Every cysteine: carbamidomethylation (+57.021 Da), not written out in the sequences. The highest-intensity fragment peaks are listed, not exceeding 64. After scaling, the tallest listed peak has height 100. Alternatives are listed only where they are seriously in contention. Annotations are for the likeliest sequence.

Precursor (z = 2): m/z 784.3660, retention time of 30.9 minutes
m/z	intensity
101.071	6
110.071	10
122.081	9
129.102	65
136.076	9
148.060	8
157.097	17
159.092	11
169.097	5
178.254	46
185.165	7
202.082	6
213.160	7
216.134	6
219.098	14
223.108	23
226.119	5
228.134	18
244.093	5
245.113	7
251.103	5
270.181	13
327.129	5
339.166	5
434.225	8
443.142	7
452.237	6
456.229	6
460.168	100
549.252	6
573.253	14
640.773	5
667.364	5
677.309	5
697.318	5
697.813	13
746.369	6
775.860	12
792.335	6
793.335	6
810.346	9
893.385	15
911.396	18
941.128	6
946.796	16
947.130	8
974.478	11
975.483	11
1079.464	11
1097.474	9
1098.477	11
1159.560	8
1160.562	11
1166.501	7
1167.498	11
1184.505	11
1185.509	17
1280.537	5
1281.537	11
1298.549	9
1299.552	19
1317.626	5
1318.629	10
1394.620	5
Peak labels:
148.060  y1 +E
746.369  y6
974.478  y8 +DI
1159.560  y10 +GQ
1317.626  y12 +GT
251.103  b2 +SY
223.108  a2
101.071  imm(Q)
136.076  imm(Y)
975.483  y8 iso1
1160.562  y10 iso1
ID: SYGTGQDIDDRIVE
Probability correct: 90%
Formula: C65H102N18O27
Precursor error: +0.8 ppm
Matched intensity: 13%
Bond coverage: 5 of 13
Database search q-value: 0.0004
Taxon: Homo sapiens
Residues the ladder does not order: S1-Y2, G3-T4, G5-Q6, D7-I8, D9-V13

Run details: The analysed material came from Homo sapiens. Experimental condition: material: cell lysate affinity pull-down; extract: anti-HA pull-down. Digested with Glu-C. The peptide ions were fragmented by HCD; the mass spectrometer was Orbitrap Fusion Lumos.